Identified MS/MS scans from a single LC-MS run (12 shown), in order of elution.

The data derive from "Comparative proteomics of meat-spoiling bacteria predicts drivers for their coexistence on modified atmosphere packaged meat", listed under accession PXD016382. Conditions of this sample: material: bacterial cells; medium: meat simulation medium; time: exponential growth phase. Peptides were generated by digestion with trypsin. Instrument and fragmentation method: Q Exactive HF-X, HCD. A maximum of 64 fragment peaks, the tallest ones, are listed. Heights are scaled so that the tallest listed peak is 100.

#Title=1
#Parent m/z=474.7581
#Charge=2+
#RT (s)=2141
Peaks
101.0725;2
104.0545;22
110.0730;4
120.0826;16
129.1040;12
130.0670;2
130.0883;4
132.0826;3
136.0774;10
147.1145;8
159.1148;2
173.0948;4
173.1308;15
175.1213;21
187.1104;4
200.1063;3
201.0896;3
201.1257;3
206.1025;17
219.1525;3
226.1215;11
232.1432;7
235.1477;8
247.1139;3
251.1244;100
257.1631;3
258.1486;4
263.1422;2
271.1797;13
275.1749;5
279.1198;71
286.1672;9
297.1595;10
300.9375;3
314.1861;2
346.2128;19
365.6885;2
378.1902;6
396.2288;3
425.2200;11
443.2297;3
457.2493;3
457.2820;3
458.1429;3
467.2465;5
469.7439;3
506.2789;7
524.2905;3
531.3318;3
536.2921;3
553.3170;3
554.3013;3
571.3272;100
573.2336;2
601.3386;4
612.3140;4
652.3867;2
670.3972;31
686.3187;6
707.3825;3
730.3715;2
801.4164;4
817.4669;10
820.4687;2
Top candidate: MFVPQAQK, very high, 99%
Measured neutral mass: 947.502 Da
Peak annotations: a2 = 251.1244; y5 = 571.3272; b2 = 279.1198; y6 = 670.3972; immonium M = 104.0545; y3 = 346.2128; immonium F = 120.0826; y1-H2O = 129.1040; int(PQ) = 226.1215; int(PQAQ) = 425.2200; y7 = 817.4669; int(PQA) = 297.1595; y5++ = 286.1672; y1 = 147.1145; b3 = 378.1902; y2 = 275.1749; y1-NH3 = 130.0883; y2-NH3 = 258.1486; y5-NH3 = 554.3013; int(QA) = 200.1063; y4-NH3 = 457.2493; y2-H2O = 257.1631; int(VPQA) = 396.2288; immonium Q = 101.0725

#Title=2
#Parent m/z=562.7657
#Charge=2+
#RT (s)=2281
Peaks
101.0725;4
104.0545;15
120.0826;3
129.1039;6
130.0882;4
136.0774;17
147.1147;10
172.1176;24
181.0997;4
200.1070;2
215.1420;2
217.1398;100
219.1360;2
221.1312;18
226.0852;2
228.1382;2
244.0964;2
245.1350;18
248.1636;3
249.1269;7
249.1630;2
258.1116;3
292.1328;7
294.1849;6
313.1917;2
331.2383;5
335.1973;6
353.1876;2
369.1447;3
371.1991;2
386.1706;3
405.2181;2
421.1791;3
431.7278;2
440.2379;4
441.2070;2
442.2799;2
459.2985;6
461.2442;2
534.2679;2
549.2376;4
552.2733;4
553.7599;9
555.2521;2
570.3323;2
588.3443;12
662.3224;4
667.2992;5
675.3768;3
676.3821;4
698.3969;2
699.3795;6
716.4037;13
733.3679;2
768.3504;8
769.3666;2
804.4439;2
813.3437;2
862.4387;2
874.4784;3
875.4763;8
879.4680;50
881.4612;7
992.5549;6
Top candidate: QDLTDEEFK, high, 90%
Measured neutral mass: 1123.517 Da
Peak annotations: y1 = 147.1147; precursor-H2O++ = 553.7599; y6 = 768.3504; y1-H2O = 129.1039; y2 = 294.1849; y5 = 667.2992; a1 = 101.0725; y1-NH3 = 130.0882; y4 = 552.2733; immonium F = 120.0826; b2-H2O = 226.0852; y3-H2O = 405.2181; y4-H2O = 534.2679; b7-H2O = 813.3437; b5-H2O = 555.2521; b4-NH3 = 441.2070; b2 = 244.0964

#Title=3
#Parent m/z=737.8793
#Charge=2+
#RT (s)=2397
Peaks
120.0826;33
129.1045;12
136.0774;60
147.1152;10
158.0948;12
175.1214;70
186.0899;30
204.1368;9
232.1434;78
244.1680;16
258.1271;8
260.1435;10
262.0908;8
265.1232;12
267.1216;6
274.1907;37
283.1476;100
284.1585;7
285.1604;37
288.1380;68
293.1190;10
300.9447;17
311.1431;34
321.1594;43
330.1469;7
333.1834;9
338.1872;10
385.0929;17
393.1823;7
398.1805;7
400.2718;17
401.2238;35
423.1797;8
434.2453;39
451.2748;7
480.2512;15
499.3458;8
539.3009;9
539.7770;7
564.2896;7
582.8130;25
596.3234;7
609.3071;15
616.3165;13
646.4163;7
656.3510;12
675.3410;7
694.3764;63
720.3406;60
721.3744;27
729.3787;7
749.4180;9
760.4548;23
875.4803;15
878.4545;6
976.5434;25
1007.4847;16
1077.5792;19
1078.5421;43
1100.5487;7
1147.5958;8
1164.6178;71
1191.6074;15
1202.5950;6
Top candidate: YFSTTDNFVRPK, very high, 99%
Species: Leuconostoc gelidum
Measured neutral mass: 1473.744 Da
Peak annotations: a2 = 283.1476; y10 = 1164.6178; immonium Y = 136.0774; b2 = 311.1431; immonium F = 120.0826; y8 = 976.5434; y10++ = 582.8130; y6 = 760.4548; y9 = 1077.5792; y3 = 400.2718; y2 = 244.1680; y7 = 875.4803; y8-NH3++ = 480.2512; y11++ = 656.3510; y1-H2O = 129.1045; y1 = 147.1152; y9++ = 539.3009; y4 = 499.3458; y10-NH3 = 1147.5958; precursor-NH3++ = 729.3787; b3 = 398.1805; y5 = 646.4163

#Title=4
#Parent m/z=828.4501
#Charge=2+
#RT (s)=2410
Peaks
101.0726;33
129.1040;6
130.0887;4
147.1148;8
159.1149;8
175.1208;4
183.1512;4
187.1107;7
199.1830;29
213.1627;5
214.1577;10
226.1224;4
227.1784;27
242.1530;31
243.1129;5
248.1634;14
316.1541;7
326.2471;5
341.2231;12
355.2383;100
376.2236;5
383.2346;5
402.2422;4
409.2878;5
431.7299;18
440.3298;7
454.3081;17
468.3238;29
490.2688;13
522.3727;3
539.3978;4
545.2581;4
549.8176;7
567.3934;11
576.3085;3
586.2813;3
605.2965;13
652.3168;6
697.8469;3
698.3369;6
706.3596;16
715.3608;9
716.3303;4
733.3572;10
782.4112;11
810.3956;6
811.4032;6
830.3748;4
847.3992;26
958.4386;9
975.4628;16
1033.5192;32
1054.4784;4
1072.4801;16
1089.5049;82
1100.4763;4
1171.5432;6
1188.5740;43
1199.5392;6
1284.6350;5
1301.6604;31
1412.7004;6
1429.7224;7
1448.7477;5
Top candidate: ILQLVNQNQDNQTK, very high, 99%
Species: Leuconostoc gelidum
Measured neutral mass: 1654.886 Da
Peak annotations: b3 = 355.2383; y9 = 1089.5049; y10 = 1188.5740; immonium Q = 101.0726; int(LQ) = 242.1530; y11 = 1301.6604; a2 = 199.1830; b4 = 468.3238; b2 = 227.1784; y7 = 847.3992; int(LQLV) = 454.3081; y12-H2O++ = 706.3596; y9-NH3 = 1072.4801; y8 = 975.4628; y2 = 248.1634; y4 = 490.2688; y5 = 605.2965; int(QLV) = 341.2231; b5 = 567.3934; y6 = 733.3572; int(LQ-CO) = 214.1577; y8-NH3 = 958.4386; y12++ = 715.3608; y1 = 147.1148; y12 = 1429.7224; a4 = 440.3298; y1-H2O = 129.1040; y12-NH3 = 1412.7004; y10-NH3 = 1171.5432; y11-NH3 = 1284.6350; y3 = 376.2236; int(LV) = 213.1627; int(NQ) = 243.1129; y6-NH3 = 716.3303; y9++ = 545.2581; a5 = 539.3978; y1-NH3 = 130.0887; y7-NH3 = 830.3748; y10-NH3++ = 586.2813

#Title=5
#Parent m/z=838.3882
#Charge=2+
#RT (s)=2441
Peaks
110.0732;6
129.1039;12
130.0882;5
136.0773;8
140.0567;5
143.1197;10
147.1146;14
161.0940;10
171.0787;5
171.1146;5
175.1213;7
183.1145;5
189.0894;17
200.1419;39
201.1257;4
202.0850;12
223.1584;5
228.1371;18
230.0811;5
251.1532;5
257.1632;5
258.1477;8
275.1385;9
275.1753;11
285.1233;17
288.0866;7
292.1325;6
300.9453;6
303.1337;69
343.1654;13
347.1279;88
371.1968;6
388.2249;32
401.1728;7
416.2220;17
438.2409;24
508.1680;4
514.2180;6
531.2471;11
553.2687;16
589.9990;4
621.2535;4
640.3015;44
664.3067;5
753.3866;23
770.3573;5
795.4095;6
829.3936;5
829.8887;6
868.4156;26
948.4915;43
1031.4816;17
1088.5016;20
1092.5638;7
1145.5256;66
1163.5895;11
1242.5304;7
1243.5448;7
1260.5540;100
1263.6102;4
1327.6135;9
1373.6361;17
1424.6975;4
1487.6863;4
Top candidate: TSNIDGGYDISDYQK, very high, 99%
Measured neutral mass: 1674.762 Da
Peak annotations: y11 = 1260.5540; b3 = 303.1337; y10 = 1145.5256; y5 = 640.3015; int(NI-CO) = 200.1419; a4 = 388.2249; y7 = 868.4156; y3 = 438.2409; y6 = 753.3866; y9 = 1088.5016; int(NI) = 228.1371; y8 = 1031.4816; y12 = 1373.6361; b3-H2O = 285.1233; b4 = 416.2220; b2 = 189.0894; y4 = 553.2687; y1 = 147.1146; int(NID) = 343.1654; y1-H2O = 129.1039; int(SN) = 202.0850; b5 = 531.2471; y2 = 275.1753; a2 = 161.0940; a3 = 275.1385; immonium Y = 136.0773; y2-NH3 = 258.1477; b5-NH3 = 514.2180; int(YQ) = 292.1325; b2-H2O = 171.0787; int(DGG) = 230.0811; y1-NH3 = 130.0882; y2-H2O = 257.1632; int(IS-H2O) = 183.1145; y13 = 1487.6863; int(IS) = 201.1257

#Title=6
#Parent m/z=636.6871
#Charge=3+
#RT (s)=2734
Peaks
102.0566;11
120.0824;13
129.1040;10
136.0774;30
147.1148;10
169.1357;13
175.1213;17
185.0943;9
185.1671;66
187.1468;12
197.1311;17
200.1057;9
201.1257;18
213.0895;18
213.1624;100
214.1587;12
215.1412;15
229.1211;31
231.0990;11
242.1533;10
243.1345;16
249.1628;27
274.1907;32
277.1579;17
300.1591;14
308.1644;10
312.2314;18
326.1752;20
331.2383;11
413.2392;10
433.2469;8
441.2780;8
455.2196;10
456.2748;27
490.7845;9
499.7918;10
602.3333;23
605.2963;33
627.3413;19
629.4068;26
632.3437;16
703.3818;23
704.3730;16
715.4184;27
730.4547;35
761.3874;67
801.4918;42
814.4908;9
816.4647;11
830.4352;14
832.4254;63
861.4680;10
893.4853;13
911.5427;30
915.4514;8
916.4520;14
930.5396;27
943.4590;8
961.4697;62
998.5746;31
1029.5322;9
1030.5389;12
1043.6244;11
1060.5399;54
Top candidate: EIHAVTLEAQLAAQSQAK, high, 90%
Measured neutral mass: 1907.039 Da
Peak annotations: y7 = 703.3818; b6++ = 326.1752; y2-NH3 = 201.1257; y6 = 632.3437; b2 = 243.1345; a2 = 215.1412; b8 = 893.4853; y8 = 816.4647; a1 = 102.0566; y1 = 147.1148; y1-H2O = 129.1040; y6-NH3++ = 308.1644; y4 = 433.2469
Probable second peptide in the scan: VLVEAGVSEDVR/2 at m/z 636.85, with y1 = 175.1213; b2 = 213.1624; y2 = 274.1907; b3 = 312.2314; b4 = 441.2780; y5 = 605.2963; y7 = 761.3874; y8 = 832.4254; y9 = 961.4697; y10 = 1060.5399

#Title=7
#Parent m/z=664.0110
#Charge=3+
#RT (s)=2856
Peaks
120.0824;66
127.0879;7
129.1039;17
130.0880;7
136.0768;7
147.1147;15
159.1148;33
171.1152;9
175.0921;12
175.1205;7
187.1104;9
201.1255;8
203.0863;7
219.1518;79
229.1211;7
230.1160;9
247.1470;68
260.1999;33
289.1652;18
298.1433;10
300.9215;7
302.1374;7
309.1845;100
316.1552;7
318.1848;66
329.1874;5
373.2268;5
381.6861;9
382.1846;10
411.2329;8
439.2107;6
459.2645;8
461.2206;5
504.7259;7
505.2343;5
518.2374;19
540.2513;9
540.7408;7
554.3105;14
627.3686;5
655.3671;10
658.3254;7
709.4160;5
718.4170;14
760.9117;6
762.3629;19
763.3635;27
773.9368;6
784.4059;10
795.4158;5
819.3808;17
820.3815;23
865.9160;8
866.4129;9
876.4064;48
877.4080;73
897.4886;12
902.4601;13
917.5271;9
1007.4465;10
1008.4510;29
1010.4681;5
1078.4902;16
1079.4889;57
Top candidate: SVDVDHEKYPNAFLDLK, high, 90%
Species: Leuconostoc gelidum
Measured neutral mass: 1989.011 Da
Peak annotations: immonium F = 120.0824; a2 = 159.1148; y2 = 260.1999; y1-H2O = 129.1039; y1 = 147.1147; y15++ = 902.4601; b15++ iso1 = 866.4129; b2 = 187.1104; y8 = 917.5271; y8++ = 459.2645; b15++ = 865.9160; y1-NH3 = 130.0880; b3 = 302.1374; immonium Y = 136.0768; int(PNAFLD) = 658.3254; y13++ = 795.4158
Probable second peptide in the scan: FVAMGGPFGGDGGR/2 at m/z 662.82, with y1 = 175.1205; b2 = 247.1470; y3 = 289.1652; b3 = 318.1848; y6 = 518.2374; y8 = 762.3629; y9 = 819.3808; y10 = 876.4064; y11 = 1007.4465; y12 = 1078.4902

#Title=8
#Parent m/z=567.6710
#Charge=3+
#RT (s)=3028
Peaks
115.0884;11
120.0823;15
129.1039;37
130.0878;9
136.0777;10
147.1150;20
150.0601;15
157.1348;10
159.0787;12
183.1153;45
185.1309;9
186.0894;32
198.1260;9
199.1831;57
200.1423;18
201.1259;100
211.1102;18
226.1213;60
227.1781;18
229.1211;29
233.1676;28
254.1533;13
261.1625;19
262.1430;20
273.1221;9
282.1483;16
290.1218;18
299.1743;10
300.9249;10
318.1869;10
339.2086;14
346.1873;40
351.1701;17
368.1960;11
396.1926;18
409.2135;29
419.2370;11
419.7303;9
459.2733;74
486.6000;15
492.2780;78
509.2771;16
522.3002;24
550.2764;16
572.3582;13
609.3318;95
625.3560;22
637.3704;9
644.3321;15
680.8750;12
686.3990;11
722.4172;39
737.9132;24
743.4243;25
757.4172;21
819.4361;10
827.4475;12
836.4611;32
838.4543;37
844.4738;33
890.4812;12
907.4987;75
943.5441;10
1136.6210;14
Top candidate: IIPQIANLPHEISQK, high, 90%
Species: Leuconostoc gelidum
Measured neutral mass: 1699.991 Da
Peak annotations: y13+++ = 492.2780; a2 = 199.1831; y7 = 838.4543; y1-H2O = 129.1039; y13++ = 737.9132; y11++ = 625.3560; y1 = 147.1150; b2 = 227.1781; y10 = 1136.6210; y12-NH3++ = 680.8750; y1-NH3 = 130.0878; y7++ = 419.7303
Probable second peptide in the scan: AKDIDTIVTGNILGNR/3 at m/z 567.32, with b2 = 200.1423; y3 = 346.1873; y4 = 459.2733; y5 = 572.3582; b6 = 644.3321; y6 = 686.3990; y7 = 743.4243; b7 = 757.4172; y8 = 844.4738; y9 = 943.5441

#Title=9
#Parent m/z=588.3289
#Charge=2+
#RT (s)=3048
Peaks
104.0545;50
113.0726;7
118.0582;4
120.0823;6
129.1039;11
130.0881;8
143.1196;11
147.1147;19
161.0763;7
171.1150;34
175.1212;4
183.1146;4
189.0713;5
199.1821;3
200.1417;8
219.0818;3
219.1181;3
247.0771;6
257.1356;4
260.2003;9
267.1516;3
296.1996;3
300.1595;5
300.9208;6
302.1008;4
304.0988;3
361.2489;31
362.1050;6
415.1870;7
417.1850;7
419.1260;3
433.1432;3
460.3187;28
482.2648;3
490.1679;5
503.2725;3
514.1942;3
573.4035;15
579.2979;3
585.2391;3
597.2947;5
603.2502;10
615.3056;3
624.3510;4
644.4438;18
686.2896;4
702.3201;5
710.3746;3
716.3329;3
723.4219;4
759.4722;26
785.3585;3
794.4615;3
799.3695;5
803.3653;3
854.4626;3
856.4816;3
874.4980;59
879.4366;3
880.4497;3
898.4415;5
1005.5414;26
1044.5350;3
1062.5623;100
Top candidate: IGMDDAIVTIK, very high, 99%
Measured neutral mass: 1174.643 Da
Peak annotations: y10 = 1062.5623; y8 = 874.4980; immonium M = 104.0545; b2 = 171.1150; y3 = 361.2489; y4 = 460.3187; y9 = 1005.5414; y7 = 759.4722; y1 = 147.1147; y6 = 644.4438; y5 = 573.4035; y1-H2O = 129.1039; a2 = 143.1196; b6 = 603.2502; y2 = 260.2003; y1-NH3 = 130.0881; int(DDAI) = 415.1870; int(GM-CO) = 161.0763; b4 = 417.1850; int(MD) = 247.0771; int(MDD) = 362.1050; int(GM) = 189.0713; int(DAI) = 300.1595; b9-H2O = 898.4415; int(DDA) = 302.1008; b6-H2O = 585.2391; int(MDDA) = 433.1432; int(GMD) = 304.0988; int(GMDD) = 419.1260; y9++ = 503.2725; int(MD-CO) = 219.0818; y8-H2O = 856.4816; b7 = 716.3329

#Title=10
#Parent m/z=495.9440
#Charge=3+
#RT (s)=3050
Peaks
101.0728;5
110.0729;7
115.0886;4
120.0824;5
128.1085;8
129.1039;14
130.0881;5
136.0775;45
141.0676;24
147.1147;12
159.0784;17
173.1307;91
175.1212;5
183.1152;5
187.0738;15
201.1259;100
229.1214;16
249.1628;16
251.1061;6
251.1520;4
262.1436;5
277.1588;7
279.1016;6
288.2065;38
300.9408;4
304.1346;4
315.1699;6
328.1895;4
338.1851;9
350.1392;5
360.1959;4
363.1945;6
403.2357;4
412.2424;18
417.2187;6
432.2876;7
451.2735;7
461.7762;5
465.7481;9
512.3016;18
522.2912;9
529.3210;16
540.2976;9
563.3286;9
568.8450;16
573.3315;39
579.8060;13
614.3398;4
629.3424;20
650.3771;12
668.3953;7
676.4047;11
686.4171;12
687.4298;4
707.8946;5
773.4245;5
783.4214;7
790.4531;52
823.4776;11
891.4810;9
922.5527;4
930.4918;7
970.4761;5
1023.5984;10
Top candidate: ADYITVHIPLTDK, very high, 99%
Measured neutral mass: 1484.810 Da
Peak annotations: immonium Y = 136.0775; y5 = 573.3315; y9++ = 512.3016; y7++ = 412.2424; a2 = 159.0784; y10++ = 568.8450; b2 = 187.0738; y1-H2O = 129.1039; y11++ = 650.3771; y1 = 147.1147; y6 = 686.4171; y7 = 823.4776; y9 = 1023.5984; int(TVH) = 338.1851; int(ITVH) = 451.2735; immonium H = 110.0729; y3 = 363.1945; y1-NH3 = 130.0881; y12++ = 707.8946; y8++ = 461.7762; y2 = 262.1436; b3 = 350.1392; y8 = 922.5527; y7-H2O++ = 403.2357

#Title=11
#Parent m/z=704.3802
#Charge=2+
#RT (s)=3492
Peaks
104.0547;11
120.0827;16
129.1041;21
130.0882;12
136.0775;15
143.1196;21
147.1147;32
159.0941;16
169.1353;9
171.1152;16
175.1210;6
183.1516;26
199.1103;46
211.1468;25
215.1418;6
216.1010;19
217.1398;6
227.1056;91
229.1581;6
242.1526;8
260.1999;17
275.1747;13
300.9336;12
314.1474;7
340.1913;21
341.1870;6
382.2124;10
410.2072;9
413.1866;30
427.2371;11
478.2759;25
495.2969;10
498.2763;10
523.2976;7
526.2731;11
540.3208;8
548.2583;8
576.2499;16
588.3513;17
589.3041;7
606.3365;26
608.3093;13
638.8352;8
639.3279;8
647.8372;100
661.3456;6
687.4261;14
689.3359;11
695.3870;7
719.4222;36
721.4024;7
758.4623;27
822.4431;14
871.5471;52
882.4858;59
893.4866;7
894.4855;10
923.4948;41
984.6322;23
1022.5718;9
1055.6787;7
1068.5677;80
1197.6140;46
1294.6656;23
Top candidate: IPEWYIQSMLK, very high, 99%
Measured neutral mass: 1406.746 Da
Peak annotations: y10++ = 647.8372; int(PE) = 227.1056; y8 = 1068.5677; y7 = 882.4858; y9 = 1197.6140; int(PE-CO) = 199.1103; y6 = 719.4222; y1 = 147.1147; int(PEW) = 413.1866; y5 = 606.3365; a2 = 183.1516; y4 = 478.2759; b2 = 211.1468; y10 = 1294.6656; y1-H2O = 129.1041; b3 = 340.1913; int(QS) = 216.1010; y2 = 260.1999; int(PEWY) = 576.2499; immonium W = 159.0941; immonium Y = 136.0775; y1-NH3 = 130.0882; immonium M = 104.0547; b5 = 689.3359; b4 = 526.2731; a4 = 498.2763; y10-H2O++ = 638.8352; y10-NH3++ = 639.3279; int(IQ) = 242.1526; y5-NH3 = 589.3041; a5 = 661.3456
Probable second peptide in the scan: GITNVTTIFADGAK/2 at m/z 704.39, with b2 = 171.1152; y3 = 275.1747; y6 = 608.3093; y7 = 721.4024; y8 = 822.4431; y9 = 923.4948; y10 = 1022.5718

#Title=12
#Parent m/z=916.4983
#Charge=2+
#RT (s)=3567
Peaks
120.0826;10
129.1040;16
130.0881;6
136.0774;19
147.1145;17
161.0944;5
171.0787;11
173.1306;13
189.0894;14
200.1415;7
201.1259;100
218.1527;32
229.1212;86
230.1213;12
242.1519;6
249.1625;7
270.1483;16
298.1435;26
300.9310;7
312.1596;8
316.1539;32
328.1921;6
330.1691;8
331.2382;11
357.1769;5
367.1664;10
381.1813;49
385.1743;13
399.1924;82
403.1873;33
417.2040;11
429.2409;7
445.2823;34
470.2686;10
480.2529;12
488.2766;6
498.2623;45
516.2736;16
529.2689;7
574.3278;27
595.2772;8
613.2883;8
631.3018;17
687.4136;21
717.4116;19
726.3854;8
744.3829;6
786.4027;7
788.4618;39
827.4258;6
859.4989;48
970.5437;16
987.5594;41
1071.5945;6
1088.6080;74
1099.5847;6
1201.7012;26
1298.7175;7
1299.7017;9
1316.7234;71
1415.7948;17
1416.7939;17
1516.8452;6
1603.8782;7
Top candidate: DISTVDLTQATLENIAK, very high, 99%
Species: Leuconostoc gelidum
Measured neutral mass: 1830.982 Da
Peak annotations: a2 = 201.1259; b2 = 229.1212; b4-H2O = 399.1924; y10 = 1088.6080; y12 = 1316.7234; y8 = 859.4989; b5-H2O = 498.2623; y9 = 987.5594; y7 = 788.4618; y4 = 445.2823; int(STVD) = 403.1873; y2 = 218.1527; b3 = 316.1539; y5 = 574.3278; b3-H2O = 298.1435; y11 = 1201.7012; y6 = 687.4136; y13 iso1 = 1416.7939; y13 = 1415.7948; b6 = 631.3018; y1 = 147.1145; y1-H2O = 129.1040; b5 = 516.2736; int(ST) = 189.0894; int(ST-H2O) = 171.0787; b4 = 417.2040; y3 = 331.2382; int(LENI) = 470.2686; y12-NH3 = 1299.7017; int(DLT-H2O) = 312.1596; int(DLT) = 330.1691; b6-H2O = 613.2883; y15 = 1603.8782; y2-H2O = 200.1415; int(TVDL) = 429.2409; y12-H2O = 1298.7175; int(VDL) = 328.1921; a5 = 488.2766; b7 = 744.3829; y1-NH3 = 130.0881; y14 = 1516.8452; b8-H2O = 827.4258; int(ST-CO) = 161.0944